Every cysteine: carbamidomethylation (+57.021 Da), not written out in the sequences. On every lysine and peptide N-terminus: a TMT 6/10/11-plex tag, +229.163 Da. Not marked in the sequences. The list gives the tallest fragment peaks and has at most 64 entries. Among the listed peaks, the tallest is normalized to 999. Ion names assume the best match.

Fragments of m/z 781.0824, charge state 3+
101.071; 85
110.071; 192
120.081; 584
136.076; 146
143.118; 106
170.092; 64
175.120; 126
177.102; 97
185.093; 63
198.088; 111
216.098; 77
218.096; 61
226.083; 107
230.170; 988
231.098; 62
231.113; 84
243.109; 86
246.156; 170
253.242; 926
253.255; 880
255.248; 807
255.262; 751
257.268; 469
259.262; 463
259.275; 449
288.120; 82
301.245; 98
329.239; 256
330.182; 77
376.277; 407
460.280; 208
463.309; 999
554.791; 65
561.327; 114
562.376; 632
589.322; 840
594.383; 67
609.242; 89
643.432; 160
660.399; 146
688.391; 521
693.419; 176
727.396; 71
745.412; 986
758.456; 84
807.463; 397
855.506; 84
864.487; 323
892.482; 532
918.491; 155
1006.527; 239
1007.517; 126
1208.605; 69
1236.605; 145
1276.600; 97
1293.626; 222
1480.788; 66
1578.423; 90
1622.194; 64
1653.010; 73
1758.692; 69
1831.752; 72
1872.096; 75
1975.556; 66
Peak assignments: y2 463.309 | whole tag 230.170 | b5 745.412 | b3 589.322 | y3 562.376 | Imm-F 120.081 | b6 892.482 | b4 688.391 | y1 376.277 | y5 807.463 | a6 864.487 | b1 329.239 | b7 1006.527 | b10 1293.626 | b2 460.280 | y4 693.419 | y6-17 918.491 | a4 660.399 | b9 1236.605 | a3 561.327 | int. NT-18 198.088 | a1 301.245 | b10-17 1276.600 | int. QN 243.109 | Imm-Q 101.071 | int. TEG 288.120 | int. NT 216.098 | b5-18 727.396 | int. TE 231.098
Best match: VMEVGFNTEGLQNMVSK [0.99]
PTMs: only the fixed ones; Molecular formula: C96[13C]8H171N23[15N]2O31S2; Monoisotopic mass: 2340.2223 Da; Matched intensity: 57%; Backbone bonds with an ion: 14 of 16; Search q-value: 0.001; Neutral mass: 2340.225 Da; Termini: one end was not made by the enzyme; Residues the ladder does not order: T8-E9, L11-Q12

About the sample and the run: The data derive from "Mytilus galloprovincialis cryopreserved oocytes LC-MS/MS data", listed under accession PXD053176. In terms of species, the sample is from Mytilus galloprovincialis. The sample: material: oocytes; multiplexed conditions: seawater control, DMSO 1.5 M, ethylene glycol 1.5 M, each cryoprotectant with flash freezing or monitored slow freezing; fraction: 6. Digestion protease: trypsin. Instrument for these spectra: LTQ Orbitrap Elite.